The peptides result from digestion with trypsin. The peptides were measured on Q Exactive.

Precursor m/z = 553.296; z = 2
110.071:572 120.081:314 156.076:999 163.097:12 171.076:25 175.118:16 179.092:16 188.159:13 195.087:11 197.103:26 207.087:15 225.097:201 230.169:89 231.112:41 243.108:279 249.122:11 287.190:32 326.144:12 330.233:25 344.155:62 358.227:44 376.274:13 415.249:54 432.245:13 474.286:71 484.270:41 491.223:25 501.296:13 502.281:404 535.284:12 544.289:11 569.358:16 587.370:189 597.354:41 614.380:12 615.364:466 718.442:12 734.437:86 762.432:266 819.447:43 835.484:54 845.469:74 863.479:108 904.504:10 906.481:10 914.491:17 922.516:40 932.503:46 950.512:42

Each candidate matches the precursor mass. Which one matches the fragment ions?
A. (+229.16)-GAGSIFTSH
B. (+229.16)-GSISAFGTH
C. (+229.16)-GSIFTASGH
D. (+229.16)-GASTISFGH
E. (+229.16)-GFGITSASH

Best fit: A
Matched b and y ions by option: 12 for A, 4 for B, 3 for C, 4 for D and 5 for E.

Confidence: high, 99%
Peak identities: 110.071 -> imm. H | 120.081 -> imm. F | 156.076 -> y1 | 225.097 -> y2-H2O | 230.169 -> tag ion | 231.112 -> FT-H2O internal | 243.108 -> y2 | 249.122 -> FT internal | 287.190 -> b1 | 326.144 -> y3-H2O | 330.233 -> a2 | 344.155 -> y3 | 358.227 -> b2 | 415.249 -> b3 | 474.286 -> a4 | 484.270 -> b4-H2O | 491.223 -> y4 | 502.281 -> b4 | 544.289 -> parent-H2O++ | 587.370 -> a5 | 597.354 -> b5-H2O | 615.364 -> b5 | 734.437 -> a6 | 762.432 -> b6 | 835.484 -> a7 | 845.469 -> b7-H2O | 863.479 -> b7 | 922.516 -> a8 | 932.503 -> b8-H2O | 950.512 -> b8